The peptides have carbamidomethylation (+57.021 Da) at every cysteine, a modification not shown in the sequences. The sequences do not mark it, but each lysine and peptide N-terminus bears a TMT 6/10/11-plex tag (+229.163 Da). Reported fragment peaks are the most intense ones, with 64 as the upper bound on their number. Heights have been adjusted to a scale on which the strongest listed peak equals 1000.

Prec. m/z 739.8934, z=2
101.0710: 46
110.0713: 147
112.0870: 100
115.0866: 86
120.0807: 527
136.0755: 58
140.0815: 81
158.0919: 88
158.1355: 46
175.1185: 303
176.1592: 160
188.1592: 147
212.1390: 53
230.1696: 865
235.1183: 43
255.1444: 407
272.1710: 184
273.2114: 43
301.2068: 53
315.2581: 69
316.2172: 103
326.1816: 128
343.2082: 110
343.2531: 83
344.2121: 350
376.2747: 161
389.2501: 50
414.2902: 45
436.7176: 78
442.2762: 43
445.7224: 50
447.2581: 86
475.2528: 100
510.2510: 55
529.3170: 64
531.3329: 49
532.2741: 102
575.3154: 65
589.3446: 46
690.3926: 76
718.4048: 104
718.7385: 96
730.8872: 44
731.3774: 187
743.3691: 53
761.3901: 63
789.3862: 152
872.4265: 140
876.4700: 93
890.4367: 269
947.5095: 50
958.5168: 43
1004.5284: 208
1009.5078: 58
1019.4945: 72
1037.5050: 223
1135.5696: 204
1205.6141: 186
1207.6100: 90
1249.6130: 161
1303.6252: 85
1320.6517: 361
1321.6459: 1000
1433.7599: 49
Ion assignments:
mz,ion
175.1185,y1 +R
272.1710,y2 +P
343.2082,y3 +A
442.2762,y4 +V
589.3446,y5 +F
690.3926,y6 +T
876.4700,y7 +W
947.5095,y8 +A
1004.5284,y9 +G
1135.5696,y10 +M
344.2121,b1 +N
475.2528,b2 +M
532.2741,b3 +G
789.3862,b5 +AW
890.4367,b6 +T
1037.5050,b7 +F
1207.6100,b9 +VA
158.0919,y1-NH3
255.1444,y2-NH3
326.1816,y3-NH3
872.4265,b6-H2O
1019.4945,b7-H2O
316.2172,a1
447.2581,a2
761.3901,a5
1009.5078,a7
730.8872,precursor-H2O^2
731.3774,precursor-NH3^2
112.0870,Imm-R-NH3
120.0807,Imm-F
230.1696,tag ion
Candidate peptides:
- NMGAWTFVAPR	high
PTMs: only the fixed ones
Molecular formula: C65[13C]4H104N17[15N]O16S
Theoretical neutral mass: 1477.7703 Da
Precursor mass error: +1.3 ppm
Bond coverage: 10 of 10
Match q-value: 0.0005
Protein match: Transketolase-like pyrimidine-binding domain-containing protein (NEMVEDRAFT_v1g183837, A7RZQ9)
Taxon: Nematostella vectensis

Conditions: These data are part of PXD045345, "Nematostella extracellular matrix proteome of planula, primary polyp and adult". The sample under study is from Nematostella vectensis. Sample conditions: material: decellularized mesoglea (extracellular matrix). The enzyme used for digestion was trypsin. What were the spectra measured on? Q Exactive.